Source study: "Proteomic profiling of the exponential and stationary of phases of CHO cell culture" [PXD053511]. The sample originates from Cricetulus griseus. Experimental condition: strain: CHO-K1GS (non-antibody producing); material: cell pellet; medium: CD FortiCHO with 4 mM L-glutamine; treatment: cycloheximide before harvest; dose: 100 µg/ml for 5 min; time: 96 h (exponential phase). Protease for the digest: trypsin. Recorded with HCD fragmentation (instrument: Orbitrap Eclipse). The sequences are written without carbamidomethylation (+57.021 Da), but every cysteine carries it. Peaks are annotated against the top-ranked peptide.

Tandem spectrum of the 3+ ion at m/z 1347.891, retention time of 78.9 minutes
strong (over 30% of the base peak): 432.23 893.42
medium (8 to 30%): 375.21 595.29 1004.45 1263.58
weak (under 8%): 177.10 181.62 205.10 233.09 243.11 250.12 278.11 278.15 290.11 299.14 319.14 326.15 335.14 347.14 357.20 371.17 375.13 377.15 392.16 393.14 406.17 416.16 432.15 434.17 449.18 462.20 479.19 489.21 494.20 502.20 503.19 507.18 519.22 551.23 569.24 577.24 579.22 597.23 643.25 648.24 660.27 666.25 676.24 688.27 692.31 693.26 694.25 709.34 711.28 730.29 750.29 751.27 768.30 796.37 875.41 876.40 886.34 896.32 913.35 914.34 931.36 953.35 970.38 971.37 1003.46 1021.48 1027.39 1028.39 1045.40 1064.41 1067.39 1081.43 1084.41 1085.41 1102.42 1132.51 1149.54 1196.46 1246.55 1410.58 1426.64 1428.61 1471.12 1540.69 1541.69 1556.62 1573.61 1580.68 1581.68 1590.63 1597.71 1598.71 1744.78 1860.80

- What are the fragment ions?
  m/z 278.15: y_2
m/z 375.21: y_3
m/z 432.23: y_4
m/z 595.29: y_5
m/z 709.34: y_6
m/z 796.37: y_7
m/z 893.42: y_8
m/z 1021.48: y_9
m/z 1149.54: y_10
m/z 1263.58: y_11
m/z 1426.64: y_12
m/z 1540.69: y_13
m/z 1597.71: y_14
m/z 1744.78: y_15
m/z 205.10: b_2
m/z 377.15: b_4
m/z 434.17: b_5
m/z 597.23: b_6
m/z 711.28: b_7
m/z 768.30: b_8
m/z 931.36: b_9
m/z 1045.40: b_11
m/z 1102.42: b_12
m/z 1590.63: b_17
m/z 357.20: y_3-H2O
m/z 692.31: y_6-NH3
m/z 875.41: y_8-H2O
m/z 876.40: y_8-NH3
m/z 1003.46: y_9-H2O
m/z 1004.45: y_9-NH3
m/z 1132.51: y_10-NH3
m/z 1246.55: y_11-NH3
m/z 1580.68: y_14-NH3
m/z 416.16: b_5-H2O
m/z 579.22: b_6-H2O
m/z 693.26: b_7-H2O
m/z 694.25: b_7-NH3
m/z 750.29: b_8-H2O
m/z 751.27: b_8-NH3
m/z 913.35: b_9-H2O
m/z 970.38: b_10-H2O
m/z 1027.39: b_11-H2O
m/z 1028.39: b_11-NH3
m/z 1084.41: b_12-H2O
m/z 1573.61: b_17-NH3
m/z 177.10: a_2
m/z 406.17: a_5
m/z 569.24: a_6
m/z 243.11: int. NQ
m/z 250.12: int. YN-CO
m/z 278.11: int. YN
m/z 299.14: int. PSN
m/z 319.14: int. FGN
m/z 326.15: int. PGGN
m/z 335.14: int. GYN
m/z 371.17: int. NQQ
m/z 392.16: int. NYN
m/z 393.14: int. YND
m/z 449.18: int. GNYN
m/z 462.20: int. PSNY
m/z 489.21: int. PGGNY
m/z 507.18: int. NYND
m/z 519.22: int. PSNYG
m/z 1085.41: b_12-H2O 13C
m/z 1541.69: y_13 13C
m/z 1581.68: y_14-NH3 13C
m/z 1598.71: y_14 13C

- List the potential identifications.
  GFGDGYNGYGGGPGGNYGSGNYNDFGNYNQQPSNYGPMK
Estimated confidence: almost certain, 99%

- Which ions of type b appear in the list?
  b2, b4, b5, b6, b7, b8, b9, b11, b12 and b17.

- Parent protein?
  Heterogeneous nuclear ribonucleoproteins A2/B1 (Hnrnpa2b1, A0A9J7K0K0), residues 239 to 277.